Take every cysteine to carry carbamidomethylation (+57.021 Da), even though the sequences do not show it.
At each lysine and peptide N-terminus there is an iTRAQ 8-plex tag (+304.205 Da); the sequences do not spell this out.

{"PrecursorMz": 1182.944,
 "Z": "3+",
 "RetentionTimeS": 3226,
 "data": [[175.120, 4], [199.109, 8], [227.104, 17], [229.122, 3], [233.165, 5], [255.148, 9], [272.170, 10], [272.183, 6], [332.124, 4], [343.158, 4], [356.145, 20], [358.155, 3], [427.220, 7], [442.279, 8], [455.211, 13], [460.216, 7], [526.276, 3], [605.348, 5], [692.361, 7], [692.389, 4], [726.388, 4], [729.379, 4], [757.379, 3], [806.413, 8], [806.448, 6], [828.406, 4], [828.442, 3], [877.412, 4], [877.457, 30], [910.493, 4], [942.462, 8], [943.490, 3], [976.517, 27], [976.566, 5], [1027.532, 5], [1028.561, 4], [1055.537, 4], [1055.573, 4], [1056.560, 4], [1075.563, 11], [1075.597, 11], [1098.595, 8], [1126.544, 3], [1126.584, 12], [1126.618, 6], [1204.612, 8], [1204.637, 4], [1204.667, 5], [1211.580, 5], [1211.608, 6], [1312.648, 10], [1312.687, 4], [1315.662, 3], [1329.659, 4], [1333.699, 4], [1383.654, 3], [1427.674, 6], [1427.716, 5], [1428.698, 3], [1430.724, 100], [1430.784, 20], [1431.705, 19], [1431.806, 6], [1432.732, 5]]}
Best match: RPSIANLAGENSFIDNLPEEVVANSYGLPR
Confidence: 0.90
Close rivals: none
Modifications: only the fixed ones | Chemical formula: C149[13C]7H248N43[15N]O50 | Theoretical neutral mass: 3545.8421 Da | Backbone bonds with an ion: 13 of 29 | Termini: one end was not made by the enzyme | Order not shown by the fragments: R1-F13, I14-L17, G27-L28
Fragment ions: 175.120 -> y1, 199.109 -> int PE-CO, 227.104 -> int PE, 255.148 -> y2-NH3, 272.170 -> y2, 356.145 -> int PEE, 442.279 -> y4, 605.348 -> y5, 692.361 -> y6, 806.413 -> y7, 877.457 -> y8, 943.490 -> y17 2+, 976.517 -> y9, 1075.597 -> y10, 1098.595 -> b18-H2O 2+, 1204.637 -> y11, 1315.662 -> y12-H2O, 1333.699 -> y12, 1430.724 -> y13

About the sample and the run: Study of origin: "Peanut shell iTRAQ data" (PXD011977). The origin of the sample is Arachis hypogaea. Recorded for this sample: run type: fraction series; material: shell; extract: high-pH reversed-phase peptide fraction; itraq channels: mixed treatment conditions. The protease used was trypsin. Data acquired on TripleTOF 5600.